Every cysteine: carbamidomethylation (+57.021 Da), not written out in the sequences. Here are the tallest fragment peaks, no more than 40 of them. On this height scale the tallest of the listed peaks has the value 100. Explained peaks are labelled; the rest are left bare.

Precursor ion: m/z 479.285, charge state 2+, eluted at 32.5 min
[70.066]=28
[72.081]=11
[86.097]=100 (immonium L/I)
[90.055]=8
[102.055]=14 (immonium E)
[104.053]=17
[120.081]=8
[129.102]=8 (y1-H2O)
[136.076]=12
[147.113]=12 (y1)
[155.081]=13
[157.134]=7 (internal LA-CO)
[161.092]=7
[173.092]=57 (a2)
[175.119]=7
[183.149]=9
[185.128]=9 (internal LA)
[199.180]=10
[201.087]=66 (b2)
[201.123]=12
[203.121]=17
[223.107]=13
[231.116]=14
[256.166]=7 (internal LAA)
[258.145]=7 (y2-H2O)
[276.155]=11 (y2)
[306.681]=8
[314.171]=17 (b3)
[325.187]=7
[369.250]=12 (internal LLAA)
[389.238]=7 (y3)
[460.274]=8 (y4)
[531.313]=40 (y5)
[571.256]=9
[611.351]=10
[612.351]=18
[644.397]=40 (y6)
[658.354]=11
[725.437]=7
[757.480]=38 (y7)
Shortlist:
1. AELLAAIEK - confident, 99%
Chemical formula: C43H76N10O14
Monoisotopic mass: 956.5542 Da
Matched intensity: 64%
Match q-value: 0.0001
From protein: K Homology domain-containing protein (NEZAVI_LOCUS5212, A0A9P0H3T1)
Neutral mass: 956.555 Da

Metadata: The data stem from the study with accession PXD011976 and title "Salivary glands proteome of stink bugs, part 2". The sample was taken from Nezara viridula. Conditions of this sample: material: salivary glands; sex and stage: mature female; extract: soluble protein extract, trypsin digest. Protease: trypsin. Which instrument? Q Exactive Plus.